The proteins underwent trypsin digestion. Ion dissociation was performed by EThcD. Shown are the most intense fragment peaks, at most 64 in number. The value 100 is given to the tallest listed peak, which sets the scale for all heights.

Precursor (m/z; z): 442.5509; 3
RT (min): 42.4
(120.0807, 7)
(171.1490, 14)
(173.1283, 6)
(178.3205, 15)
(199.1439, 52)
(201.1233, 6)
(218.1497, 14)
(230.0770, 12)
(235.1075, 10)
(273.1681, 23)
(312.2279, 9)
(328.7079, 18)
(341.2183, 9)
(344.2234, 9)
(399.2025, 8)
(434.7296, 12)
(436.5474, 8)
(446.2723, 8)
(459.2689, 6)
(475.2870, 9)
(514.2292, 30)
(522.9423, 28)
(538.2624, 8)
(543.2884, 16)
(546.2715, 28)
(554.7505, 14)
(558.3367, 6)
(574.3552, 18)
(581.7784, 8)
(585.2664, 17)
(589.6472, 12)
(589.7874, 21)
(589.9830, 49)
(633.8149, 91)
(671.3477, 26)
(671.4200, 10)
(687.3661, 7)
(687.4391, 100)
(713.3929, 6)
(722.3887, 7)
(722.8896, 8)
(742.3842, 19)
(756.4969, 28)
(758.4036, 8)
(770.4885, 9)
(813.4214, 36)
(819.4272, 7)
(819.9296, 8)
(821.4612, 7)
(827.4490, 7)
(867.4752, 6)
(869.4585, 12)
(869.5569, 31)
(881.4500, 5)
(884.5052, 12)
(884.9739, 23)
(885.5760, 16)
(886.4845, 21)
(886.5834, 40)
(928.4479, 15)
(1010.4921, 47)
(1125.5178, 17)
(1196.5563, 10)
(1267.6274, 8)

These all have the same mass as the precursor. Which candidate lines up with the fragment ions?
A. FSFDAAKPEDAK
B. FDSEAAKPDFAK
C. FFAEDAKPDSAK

Selected: A, FSFDAAKPEDAK.

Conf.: 0.99
Ions assigned: imm. F 120.0807, y2-NH3 201.1233, y2 218.1497, b2 235.1075, c3 399.2025, prec-H2O³⁺ 436.5474, c4 514.2292, z10²⁺ 538.2624, y10²⁺ 546.2715, b10²⁺ 554.7505, z11²⁺ 581.7784, c5 585.2664, y11²⁺ 589.7874, z6 671.3477, y6 687.3661, z7 742.3842, y7 758.4036, z8 813.4214, c8 881.4500, z9 928.4479, c9 1010.4921, c10 1125.5178, c11 1196.5563
Probably mixed in: VVLVAGVTK, 2+, precursor 443.29. Ions: b2 199.1439, b3 312.2279, y5 475.2870, y6 574.3552, y7 687.4391